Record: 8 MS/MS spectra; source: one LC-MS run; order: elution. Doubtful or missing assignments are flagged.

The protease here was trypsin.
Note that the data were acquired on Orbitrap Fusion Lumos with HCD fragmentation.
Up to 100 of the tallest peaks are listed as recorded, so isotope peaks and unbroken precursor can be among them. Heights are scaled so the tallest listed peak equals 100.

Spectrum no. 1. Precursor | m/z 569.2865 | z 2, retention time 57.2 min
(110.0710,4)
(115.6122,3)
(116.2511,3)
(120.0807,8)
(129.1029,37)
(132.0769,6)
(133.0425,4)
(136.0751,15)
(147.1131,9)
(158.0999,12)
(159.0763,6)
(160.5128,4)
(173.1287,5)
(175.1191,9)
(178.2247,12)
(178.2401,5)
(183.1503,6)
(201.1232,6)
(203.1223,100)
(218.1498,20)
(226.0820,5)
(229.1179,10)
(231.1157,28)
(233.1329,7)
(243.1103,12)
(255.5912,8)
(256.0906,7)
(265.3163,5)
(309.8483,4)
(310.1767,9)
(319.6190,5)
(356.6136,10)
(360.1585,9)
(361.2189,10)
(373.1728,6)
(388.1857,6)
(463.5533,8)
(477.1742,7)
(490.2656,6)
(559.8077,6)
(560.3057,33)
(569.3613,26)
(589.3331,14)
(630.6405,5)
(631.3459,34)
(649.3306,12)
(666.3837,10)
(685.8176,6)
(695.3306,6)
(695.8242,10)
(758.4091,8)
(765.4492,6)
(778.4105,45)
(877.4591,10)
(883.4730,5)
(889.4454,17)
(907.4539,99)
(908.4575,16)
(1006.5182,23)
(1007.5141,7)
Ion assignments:
mz,ion
120.0807,immonium F
129.1029,y1-H2O
147.1131,y1
201.1232,VE-CO internal
203.1223,a2
229.1179,VE internal
231.1157,b2
360.1585,b3
373.1728,y3-NH3
560.3057,y5
631.3459,y6
778.4105,y7
889.4454,y8-H2O
907.4539,y8
908.4575,y8 iso1
1006.5182,y9
1007.5141,y9 iso1
Sequences that fit:
- MVEFAGLQDK 0.99
Chemical formula: C50H80N12O16S
Theoretical neutral mass: 1136.5536 Da

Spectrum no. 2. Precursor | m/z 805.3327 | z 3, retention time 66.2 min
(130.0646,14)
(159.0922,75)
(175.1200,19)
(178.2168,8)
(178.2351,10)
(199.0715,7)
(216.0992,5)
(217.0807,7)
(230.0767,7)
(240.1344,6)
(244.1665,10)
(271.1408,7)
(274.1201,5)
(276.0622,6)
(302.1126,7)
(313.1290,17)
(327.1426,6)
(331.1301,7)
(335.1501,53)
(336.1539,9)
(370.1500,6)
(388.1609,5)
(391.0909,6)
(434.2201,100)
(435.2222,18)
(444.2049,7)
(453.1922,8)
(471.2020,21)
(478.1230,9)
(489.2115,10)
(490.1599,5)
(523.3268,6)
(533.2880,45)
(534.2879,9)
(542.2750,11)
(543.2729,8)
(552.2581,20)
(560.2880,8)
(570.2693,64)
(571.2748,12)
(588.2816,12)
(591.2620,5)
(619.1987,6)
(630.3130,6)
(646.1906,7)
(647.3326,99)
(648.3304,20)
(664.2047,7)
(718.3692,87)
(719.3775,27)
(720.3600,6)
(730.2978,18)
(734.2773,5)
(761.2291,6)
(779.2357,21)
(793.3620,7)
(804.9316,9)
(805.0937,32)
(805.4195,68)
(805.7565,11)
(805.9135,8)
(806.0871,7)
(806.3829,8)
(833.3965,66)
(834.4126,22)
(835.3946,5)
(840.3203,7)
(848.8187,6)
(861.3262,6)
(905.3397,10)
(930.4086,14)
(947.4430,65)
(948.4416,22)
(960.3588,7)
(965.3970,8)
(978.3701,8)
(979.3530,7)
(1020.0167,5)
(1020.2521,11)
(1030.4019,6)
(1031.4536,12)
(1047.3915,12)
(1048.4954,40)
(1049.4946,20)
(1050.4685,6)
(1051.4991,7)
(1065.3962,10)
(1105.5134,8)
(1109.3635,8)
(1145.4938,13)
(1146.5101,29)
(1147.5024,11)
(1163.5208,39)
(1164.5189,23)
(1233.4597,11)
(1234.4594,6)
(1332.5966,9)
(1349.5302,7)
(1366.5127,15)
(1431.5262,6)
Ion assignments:
mz,ion
159.0922,immonium W
175.1200,y1
199.0715,DT-H2O internal
216.0992,TN internal
217.0807,DT internal
230.0767,ND internal
274.1201,SW internal
302.1126,WD internal
313.1290,b3-H2O
335.1501,y2
336.1539,y2 iso1
370.1500,b4-H2O
388.1609,b4
391.0909,C(cam)DD internal
434.2201,y3
435.2222,y3 iso1
471.2020,b5-H2O
478.1230,C(cam)DDS internal
489.2115,b5
490.1599,VC(cam)DD internal
533.2880,y4
534.2879,y4 iso1
560.2880,a6
570.2693,b6-H2O
571.2748,b6-H2O iso1
588.2816,b6
630.3130,y5-NH3
647.3326,y5
648.3304,y5 iso1
718.3692,y6
719.3775,y6 iso1
730.2978,b7-H2O
833.3965,y7
905.3397,y15-NH3++
930.4086,y8-NH3
947.4430,y8
948.4416,y8 iso1
960.3588,b9-H2O
978.3701,b9
1031.4536,y9-NH3
1047.3915,b10-H2O
1048.4954,y9
1049.4946,y9 iso1
1065.3962,b10
1145.4938,y10-H2O
1163.5208,y10
1164.5189,y10 iso1
1233.4597,b11-H2O
1234.4594,b11-H2O iso1
1366.5127,b12
Sequences that fit:
- GSWGTVC(cam)DDSWDTNDANVVC(cam)R 0.99
Chemical formula: C98H144N30O38S2
Theoretical neutral mass: 2412.9699 Da
Organism: Mus musculus

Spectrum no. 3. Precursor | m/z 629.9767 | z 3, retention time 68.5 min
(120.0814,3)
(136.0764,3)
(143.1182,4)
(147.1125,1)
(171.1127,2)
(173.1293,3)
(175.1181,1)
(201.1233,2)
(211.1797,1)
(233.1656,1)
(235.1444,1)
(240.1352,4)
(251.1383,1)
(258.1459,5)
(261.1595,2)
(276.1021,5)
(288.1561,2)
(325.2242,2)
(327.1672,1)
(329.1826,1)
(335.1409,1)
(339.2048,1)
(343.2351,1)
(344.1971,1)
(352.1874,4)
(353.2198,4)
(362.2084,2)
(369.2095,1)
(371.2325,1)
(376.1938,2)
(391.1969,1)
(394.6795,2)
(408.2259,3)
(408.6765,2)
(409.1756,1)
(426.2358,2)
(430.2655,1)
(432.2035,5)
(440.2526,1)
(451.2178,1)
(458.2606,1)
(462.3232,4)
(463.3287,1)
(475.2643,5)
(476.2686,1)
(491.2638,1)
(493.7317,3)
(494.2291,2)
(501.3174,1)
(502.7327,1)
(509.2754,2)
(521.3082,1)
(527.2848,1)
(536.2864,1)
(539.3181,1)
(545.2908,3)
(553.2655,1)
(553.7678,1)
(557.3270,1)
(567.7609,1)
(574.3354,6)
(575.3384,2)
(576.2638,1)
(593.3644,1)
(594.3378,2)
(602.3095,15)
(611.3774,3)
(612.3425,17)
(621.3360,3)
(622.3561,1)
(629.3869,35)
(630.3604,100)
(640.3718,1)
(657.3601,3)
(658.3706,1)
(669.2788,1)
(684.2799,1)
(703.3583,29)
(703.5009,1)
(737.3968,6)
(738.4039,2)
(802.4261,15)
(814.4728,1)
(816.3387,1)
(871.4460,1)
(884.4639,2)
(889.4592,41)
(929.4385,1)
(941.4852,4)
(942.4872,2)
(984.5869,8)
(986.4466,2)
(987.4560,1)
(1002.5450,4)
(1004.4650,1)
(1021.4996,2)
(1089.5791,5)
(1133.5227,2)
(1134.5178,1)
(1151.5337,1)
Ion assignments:
mz,ion
120.0814,immonium F
136.0764,immonium Y
175.1181,y1
335.1409,b6-H2O++
376.1938,y3
408.6765,b7-H2O++
409.1756,b7-H2O++ iso1
475.2643,y4
476.2686,y4 iso1
493.7317,b9-H2O++
494.2291,b9-H2O++ iso1
502.7327,b9++
574.3354,y5
575.3384,y5 iso1
576.2638,b10++
669.2788,b6-H2O
737.3968,y6
738.4039,y6 iso1
816.3387,b7-H2O
884.4639,y7
929.4385,b8-H2O
941.4852,y8
942.4872,y8 iso1
986.4466,b9-H2O
987.4560,b9-H2O iso1
1004.4650,b9
1133.5227,b10-H2O
1134.5178,b10-H2O iso1
1151.5337,b10
Sequences that fit:
- EPAHHDFLGFYVVNSR 0.99
Chemical formula: C87H122N24O24
Theoretical neutral mass: 1886.9064 Da

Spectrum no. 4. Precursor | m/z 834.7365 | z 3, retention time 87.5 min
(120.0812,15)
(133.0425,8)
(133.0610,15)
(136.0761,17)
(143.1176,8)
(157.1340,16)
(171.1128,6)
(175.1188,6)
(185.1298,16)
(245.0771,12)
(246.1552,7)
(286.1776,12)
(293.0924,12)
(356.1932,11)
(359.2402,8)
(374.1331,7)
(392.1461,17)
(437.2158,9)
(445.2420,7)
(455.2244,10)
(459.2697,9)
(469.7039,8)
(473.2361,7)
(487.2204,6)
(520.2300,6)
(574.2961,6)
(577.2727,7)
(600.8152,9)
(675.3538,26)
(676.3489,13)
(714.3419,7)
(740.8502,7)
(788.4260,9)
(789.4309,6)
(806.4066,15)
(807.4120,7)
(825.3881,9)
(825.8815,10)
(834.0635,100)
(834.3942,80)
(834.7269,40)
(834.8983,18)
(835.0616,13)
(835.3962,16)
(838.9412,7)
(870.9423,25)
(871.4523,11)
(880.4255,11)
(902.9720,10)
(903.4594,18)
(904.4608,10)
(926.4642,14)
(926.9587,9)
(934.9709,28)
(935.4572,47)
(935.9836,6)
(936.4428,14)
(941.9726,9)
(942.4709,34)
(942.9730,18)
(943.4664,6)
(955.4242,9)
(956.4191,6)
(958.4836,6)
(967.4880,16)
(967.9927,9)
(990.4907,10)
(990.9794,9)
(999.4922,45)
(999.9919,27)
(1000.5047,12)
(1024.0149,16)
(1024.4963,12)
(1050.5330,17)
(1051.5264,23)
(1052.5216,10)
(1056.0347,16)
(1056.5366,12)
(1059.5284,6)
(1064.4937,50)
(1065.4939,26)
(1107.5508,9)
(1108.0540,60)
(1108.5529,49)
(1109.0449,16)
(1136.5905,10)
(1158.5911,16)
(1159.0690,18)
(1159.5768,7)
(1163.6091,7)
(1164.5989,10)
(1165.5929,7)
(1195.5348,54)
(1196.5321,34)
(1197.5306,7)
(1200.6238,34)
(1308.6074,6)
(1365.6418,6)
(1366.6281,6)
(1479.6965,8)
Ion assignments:
mz,ion
120.0812,immonium F
245.0771,b2
374.1331,b3-H2O
392.1461,b3
487.2204,b4-H2O
838.9412,y16-CH4SO++
870.9423,y16++
880.4255,y8
902.9720,y17-CH4SO++
926.4642,y17-NH3++
926.9587,y17-NH3++ iso1
934.9709,y17++
967.4880,y18-CH4SO++
967.9927,y18-CH4SO++ iso1
990.4907,y18-H2O++
990.9794,y18-NH3++
999.4922,y18++
999.9919,y18++ iso1
1056.0347,y19++
1056.5366,y19++ iso1
1136.5905,y11
1366.6281,b11
Sequences that fit:
- EDFLEQSEQLFGAKPM(ox)SLTGMK 0.55
- EDFLEQSEQLFGAKPMSLTGM(ox)K 0.35
Another precursor seems to contribute: STGGGLMEEMNAMLAR, 2+, precursor 834.38. Ions: y1 175.1188, y2 246.1552, y3 359.2402, b6 473.2361, y7 806.4066, y9 1064.4937, y10 1195.5348, y12 1365.6418

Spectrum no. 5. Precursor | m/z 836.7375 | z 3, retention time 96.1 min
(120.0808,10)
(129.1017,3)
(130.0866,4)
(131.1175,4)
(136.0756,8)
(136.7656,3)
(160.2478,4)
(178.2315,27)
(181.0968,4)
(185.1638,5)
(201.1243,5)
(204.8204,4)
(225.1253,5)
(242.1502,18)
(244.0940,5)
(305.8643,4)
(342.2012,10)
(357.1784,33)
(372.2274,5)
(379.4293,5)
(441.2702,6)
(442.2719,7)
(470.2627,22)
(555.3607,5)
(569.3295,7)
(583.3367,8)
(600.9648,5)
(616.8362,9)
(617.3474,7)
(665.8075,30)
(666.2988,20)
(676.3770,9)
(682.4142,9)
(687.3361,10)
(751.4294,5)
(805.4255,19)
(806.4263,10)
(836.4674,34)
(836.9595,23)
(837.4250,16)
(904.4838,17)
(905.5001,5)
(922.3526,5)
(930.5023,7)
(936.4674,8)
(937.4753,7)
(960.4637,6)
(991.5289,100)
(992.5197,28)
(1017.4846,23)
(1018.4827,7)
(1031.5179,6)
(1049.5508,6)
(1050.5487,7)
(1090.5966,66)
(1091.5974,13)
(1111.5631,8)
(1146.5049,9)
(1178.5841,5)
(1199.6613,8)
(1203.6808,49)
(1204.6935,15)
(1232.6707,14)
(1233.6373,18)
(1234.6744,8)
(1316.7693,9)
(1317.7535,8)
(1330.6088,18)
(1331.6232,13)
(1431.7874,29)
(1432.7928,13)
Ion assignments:
mz,ion
120.0808,immonium F
129.1017,y1-H2O
130.0866,y1-NH3
136.0756,immonium Y
185.1638,a2
665.8075,y11++
687.3361,y5
936.4674,b7
937.4753,b7 iso1
960.4637,y7
1017.4846,y8
1018.4827,y8 iso1
1031.5179,b8-H2O
1049.5508,b8
1050.5487,b8 iso1
1146.5049,y9
1178.5841,b9
1330.6088,y11
1331.6232,y11 iso1
Sequences that fit:
- LVFWQFDLEPSEGC(cam)LYDYVK 0.90
Chemical formula: C119H166N24O34S
Theoretical neutral mass: 2507.1719 Da

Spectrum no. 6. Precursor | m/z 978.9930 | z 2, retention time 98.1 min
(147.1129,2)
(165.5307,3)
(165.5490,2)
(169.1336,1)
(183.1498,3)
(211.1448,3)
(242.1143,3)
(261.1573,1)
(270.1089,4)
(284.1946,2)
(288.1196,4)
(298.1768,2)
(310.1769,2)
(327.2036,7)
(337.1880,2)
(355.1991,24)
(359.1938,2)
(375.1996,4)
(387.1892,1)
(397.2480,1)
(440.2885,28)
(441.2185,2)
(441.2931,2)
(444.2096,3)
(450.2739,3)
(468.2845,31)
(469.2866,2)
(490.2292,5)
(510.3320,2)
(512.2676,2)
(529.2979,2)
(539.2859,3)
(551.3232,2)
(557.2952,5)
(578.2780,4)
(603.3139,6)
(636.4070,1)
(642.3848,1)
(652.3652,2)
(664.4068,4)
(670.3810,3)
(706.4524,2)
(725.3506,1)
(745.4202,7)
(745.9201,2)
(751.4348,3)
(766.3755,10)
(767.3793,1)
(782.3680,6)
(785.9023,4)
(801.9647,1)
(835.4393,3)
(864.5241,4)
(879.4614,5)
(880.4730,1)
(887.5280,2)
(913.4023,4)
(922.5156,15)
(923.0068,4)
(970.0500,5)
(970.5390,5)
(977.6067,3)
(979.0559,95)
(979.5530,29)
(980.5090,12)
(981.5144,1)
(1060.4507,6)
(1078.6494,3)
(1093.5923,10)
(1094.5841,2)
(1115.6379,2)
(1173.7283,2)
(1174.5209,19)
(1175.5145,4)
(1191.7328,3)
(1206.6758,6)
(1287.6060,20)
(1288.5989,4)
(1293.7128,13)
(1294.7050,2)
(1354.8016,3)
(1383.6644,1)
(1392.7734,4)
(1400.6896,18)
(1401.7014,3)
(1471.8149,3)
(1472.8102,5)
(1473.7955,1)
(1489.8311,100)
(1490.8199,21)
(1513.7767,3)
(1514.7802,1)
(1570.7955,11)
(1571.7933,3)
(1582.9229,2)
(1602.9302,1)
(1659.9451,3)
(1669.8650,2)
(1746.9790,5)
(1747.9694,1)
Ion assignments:
mz,ion
147.1129,y1
270.1089,b3-H2O
288.1196,b3
310.1769,y2
359.1938,a4
387.1892,b4
441.2185,y3
444.2096,b5
529.2979,a6
539.2859,b6-H2O
557.2952,b6
578.2780,y4
642.3848,a7
652.3652,b7-H2O
670.3810,b7
725.3506,y5
782.3680,y6
785.9023,y13++
835.4393,y14++
913.4023,y7
1174.5209,y9
1175.5145,y9 iso1
1287.6060,y10
1288.5989,y10 iso1
1383.6644,y11-NH3
1400.6896,y11
1401.7014,y11 iso1
1513.7767,y12
1514.7802,y12 iso1
1570.7955,y13
1571.7933,y13 iso1
1669.8650,y14
Sequences that fit:
- ASEVGLLLNFMGFHMYK 0.99
Chemical formula: C91H137N21O23S2
Theoretical neutral mass: 1955.9638 Da
Another precursor seems to contribute: LPSGLPVSLLTLYLDNNK, 2+, precursor 979.06. Ions: b2 211.1448, y2 261.1573, b3 298.1768, b4 355.1991, y3 375.1996, b5 468.2845, y4 490.2292, y5 603.3139, b7 664.4068, b8 751.4348, y6 766.3755, b9 864.5241, y7 879.4614, b10 977.6067, y8 980.5090, b11 1078.6494, y9 1093.5923, b12 1191.7328, y10 1206.6758, y11 1293.7128, b13 1354.8016, y12 1392.7734, y13 1489.8311, b15 1582.9229, y15 1659.9451, y16 1746.9790

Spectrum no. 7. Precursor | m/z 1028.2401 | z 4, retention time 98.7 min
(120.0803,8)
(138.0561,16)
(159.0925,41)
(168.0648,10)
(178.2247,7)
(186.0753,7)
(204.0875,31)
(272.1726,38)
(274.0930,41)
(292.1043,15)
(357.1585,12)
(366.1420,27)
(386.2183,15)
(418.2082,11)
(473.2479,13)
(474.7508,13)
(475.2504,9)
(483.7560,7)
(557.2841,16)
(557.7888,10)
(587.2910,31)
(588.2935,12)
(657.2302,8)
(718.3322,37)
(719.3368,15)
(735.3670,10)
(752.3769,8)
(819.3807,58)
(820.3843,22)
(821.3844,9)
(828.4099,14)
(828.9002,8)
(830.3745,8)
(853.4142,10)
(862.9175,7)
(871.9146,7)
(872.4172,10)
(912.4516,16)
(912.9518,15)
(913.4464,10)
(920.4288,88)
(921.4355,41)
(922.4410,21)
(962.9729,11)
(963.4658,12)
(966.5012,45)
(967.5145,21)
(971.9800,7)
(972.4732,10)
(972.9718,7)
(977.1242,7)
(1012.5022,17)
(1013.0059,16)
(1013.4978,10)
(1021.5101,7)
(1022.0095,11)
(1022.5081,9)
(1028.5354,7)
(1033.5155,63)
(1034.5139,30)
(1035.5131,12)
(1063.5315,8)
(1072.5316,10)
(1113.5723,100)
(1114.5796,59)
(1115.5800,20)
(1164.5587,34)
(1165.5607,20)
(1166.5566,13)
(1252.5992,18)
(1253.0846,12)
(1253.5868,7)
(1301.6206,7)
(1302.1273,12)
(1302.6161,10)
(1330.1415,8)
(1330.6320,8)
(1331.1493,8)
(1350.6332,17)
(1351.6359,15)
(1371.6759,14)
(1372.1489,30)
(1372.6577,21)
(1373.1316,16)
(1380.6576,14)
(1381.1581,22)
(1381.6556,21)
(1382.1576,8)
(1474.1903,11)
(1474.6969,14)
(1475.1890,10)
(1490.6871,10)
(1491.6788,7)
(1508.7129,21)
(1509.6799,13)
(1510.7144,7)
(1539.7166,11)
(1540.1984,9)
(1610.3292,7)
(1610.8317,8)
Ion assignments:
mz,ion
120.0803,immonium F
159.0925,immonium W
272.1726,y2
357.1585,PMQ internal
386.2183,y3
418.2082,b7-H2O++
473.2479,y4
474.7508,b8-H2O++
475.2504,b8-H2O++ iso1
483.7560,b8++
557.2841,b9++
557.7888,b9++ iso1
587.2910,y5
588.2935,y5 iso1
718.3322,y6
719.3368,y6 iso1
735.3670,b12++
752.3769,b6
819.3807,y7
820.3843,y7 iso1
821.3844,y7 iso2
828.4099,b14++
853.4142,b7
862.9175,b15-H2O++
871.9146,b15++
872.4172,b15++ iso1
912.4516,b16-H2O++
912.9518,b16-H2O++ iso1
913.4464,b16-H2O++ iso2
920.4288,y8
921.4355,y8 iso1
922.4410,y8 iso2
962.9729,b17-H2O++
966.5012,b8
971.9800,b17++
972.4732,b17++ iso1
972.9718,b17++ iso2
1012.5022,b18-H2O++
1013.0059,b18-H2O++ iso1
1021.5101,b18++
1022.0095,b18++ iso1
1022.5081,b18++ iso2
1033.5155,y9
1034.5139,y9 iso1
1035.5131,y9 iso2
1063.5315,b19-NH3++
1113.5723,b9
1114.5796,b9 iso1
1115.5800,b9 iso2
1164.5587,y10
1165.5607,y10 iso1
1166.5566,y10 iso2
1301.6206,b23++
1302.1273,b23++ iso1
1330.1415,b24++
1330.6320,b24++ iso1
1350.6332,y11
1351.6359,y11 iso1
1372.1489,b25-NH3++
1372.6577,b25-NH3++ iso1
1380.6576,b25++
1381.1581,b25++ iso1
1381.6556,b25++ iso2
1382.1576,b25++ iso3
1490.6871,y13-H2O
1491.6788,y13-H2O iso1
1508.7129,y13
Sequences that fit:
- RHEDTLTLFPMQGESVTVTMDNVGTWMLTTMNSNPR 0.99
Chemical formula: C174H277N49O58S4
Theoretical neutral mass: 4108.9115 Da

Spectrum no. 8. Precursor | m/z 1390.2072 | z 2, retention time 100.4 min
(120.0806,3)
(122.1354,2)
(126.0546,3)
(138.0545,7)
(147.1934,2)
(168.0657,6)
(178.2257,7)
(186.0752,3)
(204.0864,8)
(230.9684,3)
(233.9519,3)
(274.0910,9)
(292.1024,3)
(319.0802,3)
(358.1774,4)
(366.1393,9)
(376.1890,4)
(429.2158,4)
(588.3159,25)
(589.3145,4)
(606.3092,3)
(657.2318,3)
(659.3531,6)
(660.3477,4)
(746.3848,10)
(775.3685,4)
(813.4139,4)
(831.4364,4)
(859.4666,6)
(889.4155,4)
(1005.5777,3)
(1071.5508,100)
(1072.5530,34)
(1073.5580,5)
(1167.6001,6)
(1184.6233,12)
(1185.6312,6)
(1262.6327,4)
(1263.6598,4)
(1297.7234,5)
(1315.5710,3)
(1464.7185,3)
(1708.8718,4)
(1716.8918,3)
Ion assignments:
mz,ion
120.0806,immonium F
358.1774,b3-H2O
376.1890,b3
429.2158,b4-H2O
588.3159,y5
589.3145,y5 iso1
659.3531,y6
746.3848,y7
813.4139,b8-H2O
831.4364,b8
859.4666,y8
1071.5508,y10
1072.5530,y10 iso1
1073.5580,y10 iso2
1167.6001,y11-NH3
1184.6233,y11
1185.6312,y11 iso1
1297.7234,y12
1708.8718,b15
Sequences that fit:
- EVFAPSSIFQDNFLIPDISAPGTWK 0.90
Chemical formula: C131H191N29O38
Theoretical neutral mass: 2778.3905 Da